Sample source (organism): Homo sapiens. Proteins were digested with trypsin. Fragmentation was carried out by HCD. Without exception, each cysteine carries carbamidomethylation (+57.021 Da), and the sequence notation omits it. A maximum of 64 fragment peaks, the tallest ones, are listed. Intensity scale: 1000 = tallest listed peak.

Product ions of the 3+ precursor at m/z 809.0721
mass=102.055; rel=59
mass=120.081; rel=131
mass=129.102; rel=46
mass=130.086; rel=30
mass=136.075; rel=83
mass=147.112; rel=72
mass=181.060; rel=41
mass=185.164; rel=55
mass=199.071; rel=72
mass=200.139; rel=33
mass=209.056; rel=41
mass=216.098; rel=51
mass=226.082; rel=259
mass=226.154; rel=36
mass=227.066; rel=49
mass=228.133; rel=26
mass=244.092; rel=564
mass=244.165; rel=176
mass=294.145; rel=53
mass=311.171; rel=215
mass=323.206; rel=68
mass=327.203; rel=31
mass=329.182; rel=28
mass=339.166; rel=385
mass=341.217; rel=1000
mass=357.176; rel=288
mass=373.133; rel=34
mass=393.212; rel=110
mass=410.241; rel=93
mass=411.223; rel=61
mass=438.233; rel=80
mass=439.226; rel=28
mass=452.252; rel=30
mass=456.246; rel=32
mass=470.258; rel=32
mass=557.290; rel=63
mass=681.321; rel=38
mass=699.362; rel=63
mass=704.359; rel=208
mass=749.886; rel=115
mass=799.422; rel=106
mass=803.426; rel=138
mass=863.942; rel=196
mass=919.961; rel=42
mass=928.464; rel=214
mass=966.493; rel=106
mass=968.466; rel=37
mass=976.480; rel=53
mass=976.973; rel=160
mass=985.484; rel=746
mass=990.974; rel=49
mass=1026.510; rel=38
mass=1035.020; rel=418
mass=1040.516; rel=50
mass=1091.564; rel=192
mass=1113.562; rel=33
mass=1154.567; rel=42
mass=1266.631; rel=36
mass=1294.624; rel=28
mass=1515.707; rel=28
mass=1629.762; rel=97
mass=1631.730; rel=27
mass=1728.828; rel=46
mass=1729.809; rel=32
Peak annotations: y1 +K = 147.11, y2 +P = 244.17, y3 +P = 341.22, y4 +E = 470.26, y5 +S = 557.29, y6 +F = 704.36, y7 +V = 803.43, y8 +Y = 966.49, y9 +F = 1113.56, y11^2 +RQ = 699.36, y12^2 +T = 749.89, y13^2 +V = 799.42, y14^2 +E = 863.94, y15^2 +E = 928.46, y16^2 +N = 985.48, y17^2 +V = 1035.02, y18^2 +L = 1091.56, b2 +EN = 244.09, b3 +L = 357.18, b4 +V = 456.25, y1-H2O = 129.10, y1-NH3 = 130.09, y2-H2O = 226.15, y3-H2O = 323.21, y4-H2O = 452.25, y7-H2O^2 = 393.21, y16-H2O^2 = 976.48, y16-NH3^2 = 976.97, y17-NH3^2 = 1026.51, b2-H2O = 226.08, b2-NH3 = 227.07, b3-H2O = 339.17, b4-H2O = 438.23, b6-H2O = 681.32, b11-H2O = 1294.62, a1 = 102.06, a2 = 216.10, a3 = 329.18, int NL-CO = 200.14, int NL = 228.13, int NLV = 327.20, int NEE = 373.13, imm(F) = 120.08, imm(Y) = 136.08
Candidate sequences:
1) ENLVNEEVTRQFYVFSEPPK, probability 0.99
Mass error: -0.7 ppm; Bond coverage: 17 of 19; Source protein: Cell adhesion molecule CEACAM7 (CEACAM7, Q14002); Measured neutral mass: 2424.194 Da